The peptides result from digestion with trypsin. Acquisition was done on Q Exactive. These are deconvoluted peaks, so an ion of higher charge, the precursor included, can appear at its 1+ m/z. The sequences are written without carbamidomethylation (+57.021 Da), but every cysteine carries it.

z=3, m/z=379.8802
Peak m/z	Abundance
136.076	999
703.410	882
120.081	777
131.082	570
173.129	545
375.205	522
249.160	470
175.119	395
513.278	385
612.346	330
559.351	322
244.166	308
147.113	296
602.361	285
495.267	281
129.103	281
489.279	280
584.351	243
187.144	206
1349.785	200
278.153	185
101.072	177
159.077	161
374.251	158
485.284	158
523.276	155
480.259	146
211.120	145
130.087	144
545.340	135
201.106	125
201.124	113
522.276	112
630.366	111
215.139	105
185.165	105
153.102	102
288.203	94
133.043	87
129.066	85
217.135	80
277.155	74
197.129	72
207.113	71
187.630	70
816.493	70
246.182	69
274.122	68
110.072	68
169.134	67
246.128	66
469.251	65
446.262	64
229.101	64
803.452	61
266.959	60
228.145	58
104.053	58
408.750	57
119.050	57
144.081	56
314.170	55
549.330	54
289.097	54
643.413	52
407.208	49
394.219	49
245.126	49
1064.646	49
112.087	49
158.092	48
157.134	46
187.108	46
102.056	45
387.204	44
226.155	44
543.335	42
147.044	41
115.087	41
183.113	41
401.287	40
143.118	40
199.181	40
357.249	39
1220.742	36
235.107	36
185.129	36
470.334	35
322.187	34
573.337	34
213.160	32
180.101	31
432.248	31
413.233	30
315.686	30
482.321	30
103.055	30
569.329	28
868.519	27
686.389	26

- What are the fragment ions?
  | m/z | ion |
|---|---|
| 112.087 | imm. R-NH3 |
| 131.082 | a2+ |
| 136.076 | imm. Y |
| 158.092 | y1-NH3+ |
| 159.077 | b2+ |
| 175.119 | y1+ |
| 187.630 | y3++ |
| 374.251 | y3+ |
| 408.750 | y7++ |
| 489.279 | y4+ |
| 584.351 | y5-H2O+ |
| 602.361 | y5+ |
| 686.389 | y6-NH3+ |
| 703.410 | y6+ |
| 816.493 | y7+ |

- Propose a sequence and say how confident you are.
  1. SAYITLDAKR (99%)

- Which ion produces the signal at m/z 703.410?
  The identity of the m/z 703.410 peak is y6+: the last 6 residues (TLDAKR), charge 1+.

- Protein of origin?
  Putative enoyl-CoA reductase (ENCR, Q57ZC7), residues 53 to 62.